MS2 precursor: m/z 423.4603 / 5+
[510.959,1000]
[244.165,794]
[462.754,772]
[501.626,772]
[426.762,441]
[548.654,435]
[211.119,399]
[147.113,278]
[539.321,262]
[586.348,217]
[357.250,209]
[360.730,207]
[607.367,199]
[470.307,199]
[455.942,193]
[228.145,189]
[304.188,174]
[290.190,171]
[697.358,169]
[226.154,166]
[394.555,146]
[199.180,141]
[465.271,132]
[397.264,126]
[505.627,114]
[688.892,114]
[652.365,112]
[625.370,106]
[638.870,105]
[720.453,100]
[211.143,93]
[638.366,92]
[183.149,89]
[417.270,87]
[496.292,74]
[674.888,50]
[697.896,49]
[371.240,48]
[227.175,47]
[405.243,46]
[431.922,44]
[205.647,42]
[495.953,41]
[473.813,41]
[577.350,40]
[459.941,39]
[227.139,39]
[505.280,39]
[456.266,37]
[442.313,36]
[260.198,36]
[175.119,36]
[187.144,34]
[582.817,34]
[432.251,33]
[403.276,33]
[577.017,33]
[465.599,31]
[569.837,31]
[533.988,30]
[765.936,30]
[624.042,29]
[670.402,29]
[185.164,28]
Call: ARPLQSRDTRLVHLILPK
Probability: 99%
Lower-ranked matches: none close
Monoisotopic mass: 2112.2644 Da
Precursor error: +0.4 ppm
Intensity explained: 61%
Bond coverage: 11 of 17
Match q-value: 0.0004
Neutral mass: 2112.265 Da
Fragment ions:
510.96: b13+++
244.17: y2+
462.75: b8++
548.65: b14+++
211.12: b2-NH3+
147.11: y1+
586.35: b15+++
357.25: y3+
470.31: internal TRLV
228.15: b2+
697.36: internal PLQSRD
226.15: y2-H2O+
394.56: b10+++
199.18: internal LI-CO
465.27: b12+++
397.26: y10+++
688.89: b12-NH3++
638.87: b11-H2O++
211.14: internal PL
183.15: internal PL-CO
371.24: internal TRL
227.18: internal LI
405.24: b7++
227.14: y2-NH3+
582.82: b10-NH3++
432.25: b11+++
765.94: b13++
624.04: b16+++

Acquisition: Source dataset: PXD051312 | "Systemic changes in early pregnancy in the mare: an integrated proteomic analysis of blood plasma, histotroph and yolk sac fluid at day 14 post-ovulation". Species of origin: Equus caballus. Proteins were proteolysed with trypsin. How were the ions fragmented? By HCD.